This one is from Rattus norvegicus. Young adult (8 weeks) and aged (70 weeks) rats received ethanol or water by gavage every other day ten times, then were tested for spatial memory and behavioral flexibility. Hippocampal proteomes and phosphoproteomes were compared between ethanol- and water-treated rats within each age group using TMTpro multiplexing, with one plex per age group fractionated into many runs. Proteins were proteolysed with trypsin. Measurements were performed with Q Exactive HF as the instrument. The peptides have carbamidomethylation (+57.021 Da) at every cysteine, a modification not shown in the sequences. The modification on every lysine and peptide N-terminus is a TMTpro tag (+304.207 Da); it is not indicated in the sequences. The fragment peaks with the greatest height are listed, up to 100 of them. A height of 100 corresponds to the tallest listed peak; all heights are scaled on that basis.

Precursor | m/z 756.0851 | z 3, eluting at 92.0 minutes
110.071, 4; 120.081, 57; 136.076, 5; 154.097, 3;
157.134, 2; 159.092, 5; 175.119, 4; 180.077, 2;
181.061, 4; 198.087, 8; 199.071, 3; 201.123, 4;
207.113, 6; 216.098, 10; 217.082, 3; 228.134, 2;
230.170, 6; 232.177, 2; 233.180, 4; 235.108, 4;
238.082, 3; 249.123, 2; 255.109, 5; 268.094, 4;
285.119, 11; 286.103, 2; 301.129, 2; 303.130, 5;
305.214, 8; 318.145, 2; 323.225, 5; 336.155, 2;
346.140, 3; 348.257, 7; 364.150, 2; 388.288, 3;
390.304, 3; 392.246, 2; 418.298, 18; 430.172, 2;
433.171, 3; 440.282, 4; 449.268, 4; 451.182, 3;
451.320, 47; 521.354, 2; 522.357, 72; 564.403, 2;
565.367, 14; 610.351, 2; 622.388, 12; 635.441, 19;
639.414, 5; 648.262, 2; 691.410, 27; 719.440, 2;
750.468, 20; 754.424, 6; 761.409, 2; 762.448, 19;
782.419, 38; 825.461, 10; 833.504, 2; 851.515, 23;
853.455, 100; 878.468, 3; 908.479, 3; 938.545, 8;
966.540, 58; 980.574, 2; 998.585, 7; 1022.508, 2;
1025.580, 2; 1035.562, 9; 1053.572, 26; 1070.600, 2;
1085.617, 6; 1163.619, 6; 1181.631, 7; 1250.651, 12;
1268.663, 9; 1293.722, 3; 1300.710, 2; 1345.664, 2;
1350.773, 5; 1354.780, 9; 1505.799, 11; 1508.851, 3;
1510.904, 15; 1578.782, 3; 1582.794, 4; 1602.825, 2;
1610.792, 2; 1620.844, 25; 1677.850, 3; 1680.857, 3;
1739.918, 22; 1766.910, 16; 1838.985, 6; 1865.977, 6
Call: LFGCAISQSFTDIAK
Estimated probability: 99%
Modifications: only the fixed ones
Molecular formula: C90[13C]14H166N20[15N]4O29S
Mass error: +0.5 ppm
Intensity explained: 69%
Backbone bonds with an ion: 14 of 14
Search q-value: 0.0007
Precursor neutral mass: 2265.233 Da
Order not fixed by the main ion series: none
Ions assigned: {"imm. F": 120.081, "int(SQ-H2O)": 198.087, "int(TD-H2O)": 199.071, "int(IS)": 201.123, "int(SF-CO)": 207.113, "int(SQ)": 216.098, "int(TD)": 217.082, "int(SF)": 235.108, "int(FT)": 249.123, "int(SQS-H2O)": 285.119, "int(SQS)": 303.130, "tag ion": 305.214, "int(SFT-H2O)": 318.145, "int(SFT)": 336.155, "int(FTD-H2O)": 346.140, "int(FTD)": 364.150, "a1": 390.304, "b1": 418.298, "int(SFTD)": 451.182, "y1": 451.320, "y2": 522.357, "b2": 565.367, "b3": 622.388, "y3": 635.441, "y4": 750.468, "a4": 754.424, "b4": 782.419, "a5": 825.461, "y5-H2O": 833.504, "y5": 851.515, "b5": 853.455, "a6": 938.545, "b6": 966.540, "y6-H2O": 980.574, "y6": 998.585, "a7": 1025.580, "b7-H2O": 1035.562, "b7": 1053.572, "y7": 1085.617, "b8-H2O": 1163.619, "b8": 1181.631, "b9-H2O": 1250.651, "b9": 1268.663, "y9": 1300.710}